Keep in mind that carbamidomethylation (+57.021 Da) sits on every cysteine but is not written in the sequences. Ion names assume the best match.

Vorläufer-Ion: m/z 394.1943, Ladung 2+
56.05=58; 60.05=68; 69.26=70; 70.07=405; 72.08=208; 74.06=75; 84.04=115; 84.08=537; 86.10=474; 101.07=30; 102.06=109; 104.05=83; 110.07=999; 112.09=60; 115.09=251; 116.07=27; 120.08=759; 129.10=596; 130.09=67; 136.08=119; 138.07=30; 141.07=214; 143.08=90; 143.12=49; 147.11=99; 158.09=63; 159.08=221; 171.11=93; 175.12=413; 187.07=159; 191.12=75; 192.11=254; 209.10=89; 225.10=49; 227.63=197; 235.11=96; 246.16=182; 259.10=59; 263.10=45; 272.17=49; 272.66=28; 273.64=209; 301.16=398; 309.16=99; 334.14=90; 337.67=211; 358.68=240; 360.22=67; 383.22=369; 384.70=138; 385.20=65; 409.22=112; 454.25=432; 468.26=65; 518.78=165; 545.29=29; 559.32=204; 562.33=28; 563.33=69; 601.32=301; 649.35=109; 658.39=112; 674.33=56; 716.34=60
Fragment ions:
m/z 175.12: y1
m/z 246.16: y2
m/z 383.22: y3
m/z 454.25: y4
m/z 227.63: y4^2+
m/z 601.32: y5
m/z 301.16: y5^2+
m/z 358.68: y6^2+
m/z 187.07: b2
m/z 334.14: b3
m/z 158.09: y1-NH3
m/z 159.08: a2
m/z 209.10: int AH
m/z 235.11: int DF-CO
m/z 263.10: int DF
m/z 110.07: immonium H
m/z 112.09: immonium R-NH3
m/z 120.08: immonium F
Best match: ADFAHAR
Estimated confidence: secure
Molecular formula: C34H50N12O10 | Precursor mass error: -4.1 ppm | Explained intensity: 45% | Backbone bonds with an ion: 6 of 6 | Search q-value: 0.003 | Termini: one end was not made by the enzyme | Order not shown by the fragments: none

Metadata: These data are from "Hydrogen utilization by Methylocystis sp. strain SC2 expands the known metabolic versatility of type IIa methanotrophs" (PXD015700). Origin (species): Methylocystis hydrogenophila. Conditions of this sample: strain: SC2; material: cells. Peptides were produced with trypsin as the protease. MS/MS acquired on Q Exactive.